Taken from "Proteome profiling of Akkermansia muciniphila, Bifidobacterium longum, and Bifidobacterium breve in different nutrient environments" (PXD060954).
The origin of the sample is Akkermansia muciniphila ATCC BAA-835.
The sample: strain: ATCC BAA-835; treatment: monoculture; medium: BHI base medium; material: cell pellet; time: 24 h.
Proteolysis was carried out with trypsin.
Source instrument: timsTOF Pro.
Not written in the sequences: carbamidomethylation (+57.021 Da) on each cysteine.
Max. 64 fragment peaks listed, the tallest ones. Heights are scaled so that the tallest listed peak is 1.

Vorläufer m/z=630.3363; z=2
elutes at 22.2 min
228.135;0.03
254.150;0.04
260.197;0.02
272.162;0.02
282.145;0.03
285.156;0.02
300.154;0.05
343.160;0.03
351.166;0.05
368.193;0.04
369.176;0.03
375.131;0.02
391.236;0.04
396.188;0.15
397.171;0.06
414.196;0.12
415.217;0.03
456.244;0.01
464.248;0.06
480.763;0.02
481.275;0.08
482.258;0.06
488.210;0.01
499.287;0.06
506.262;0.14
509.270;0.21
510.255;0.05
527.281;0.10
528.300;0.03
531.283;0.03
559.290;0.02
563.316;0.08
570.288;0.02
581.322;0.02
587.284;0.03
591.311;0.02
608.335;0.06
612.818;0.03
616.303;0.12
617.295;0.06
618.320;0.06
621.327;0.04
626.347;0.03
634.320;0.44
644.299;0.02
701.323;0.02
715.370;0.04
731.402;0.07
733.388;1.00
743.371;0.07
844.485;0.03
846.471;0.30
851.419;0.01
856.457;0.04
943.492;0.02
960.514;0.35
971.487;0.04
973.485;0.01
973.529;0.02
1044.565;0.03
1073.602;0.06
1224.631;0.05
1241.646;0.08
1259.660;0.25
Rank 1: EGINIVQDMLK (99%)
PTMs: none
Chemical formula: C54H94N14O18S
Explained intensity: 74%
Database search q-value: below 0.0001
Protein match: Carboxyl-terminal protease (Amuc_1631, B2UM07)
Residues whose order the peaks leave open: E1-G2, L10-K11
Annotation:
internal IN 228.135
y2 260.197
a3 272.162
b3-H2O 282.145
internal GIN 285.156
b3 300.154
internal VQD 343.160
internal QDM 375.131
y3 391.236
b4-H2O 396.188
b4-NH3 397.171
b4 414.196
internal IVQD 456.244
y8²⁺ 480.763
a5 499.287
y4 506.262
b5-H2O 509.270
b5-NH3 510.255
b5 527.281
y9-H2O²⁺ 528.300
b6-H2O 608.335
y5-NH3 617.295
prec-H2O²⁺ 621.327
b6 626.347
y5 634.320
y6 733.388
y7 846.471
b8-H2O 851.419
y8-NH3 943.492
y8 960.514
y9 1073.602
prec 1259.660
Probable second peptide in the scan: TLAEILSGAIDR, 2+, precursor 629.85. Ions: b4 415.217, y5 531.283, y6 618.320, y7 731.402, y8 844.485, y9 973.529, y10 1044.565